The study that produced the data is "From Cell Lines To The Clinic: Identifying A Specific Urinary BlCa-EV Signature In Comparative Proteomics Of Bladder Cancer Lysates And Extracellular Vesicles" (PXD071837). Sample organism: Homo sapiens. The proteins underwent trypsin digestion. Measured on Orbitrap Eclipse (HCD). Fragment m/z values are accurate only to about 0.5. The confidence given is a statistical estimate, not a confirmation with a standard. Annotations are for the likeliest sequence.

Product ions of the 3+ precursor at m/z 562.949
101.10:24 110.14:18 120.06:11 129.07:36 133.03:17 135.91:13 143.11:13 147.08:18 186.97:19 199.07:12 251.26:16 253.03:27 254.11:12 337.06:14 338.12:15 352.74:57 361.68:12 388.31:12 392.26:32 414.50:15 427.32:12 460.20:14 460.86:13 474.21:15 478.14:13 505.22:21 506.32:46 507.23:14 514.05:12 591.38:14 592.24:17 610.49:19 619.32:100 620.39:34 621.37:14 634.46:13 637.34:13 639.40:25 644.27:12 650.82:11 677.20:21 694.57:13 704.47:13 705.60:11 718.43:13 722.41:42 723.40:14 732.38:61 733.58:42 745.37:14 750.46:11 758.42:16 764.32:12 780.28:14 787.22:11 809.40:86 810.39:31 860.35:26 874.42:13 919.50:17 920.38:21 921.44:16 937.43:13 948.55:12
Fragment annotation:
147.08,y1
392.26,y4
505.22,y5
722.41,y7
809.40,y8
937.43,y9
650.82,y12++
694.57,y13++
186.97,b2
637.34,b6
750.46,b7
677.20,b13++
129.07,y1-H2O
506.32,b5-H2O
619.32,b6-H2O
732.38,b7-H2O
110.14,immonium H
507.23,b5-H2O 13C
620.39,b6-H2O 13C
723.40,y7 13C
810.39,y8 13C
Interpretation: EGISHLIQSC(+57.02)GLGGMK
Assignment confidence: 99%
Other contenders: nothing close
PTMs: carbamidomethylation on C10
Formula: C70H119N21O23S2
Theoretical neutral mass: 1685.8229 Da
Bond coverage: 11 of 15
Protein match: Solute carrier family 12 member 6 (SLC12A6, Q9UHW9)
Position in protein: 837-852
Taxon: Homo sapiens
Precursor neutral mass: 1685.825 Da
Order taken from the database: E1-G2, H5-L6, C10-G11, G14-M15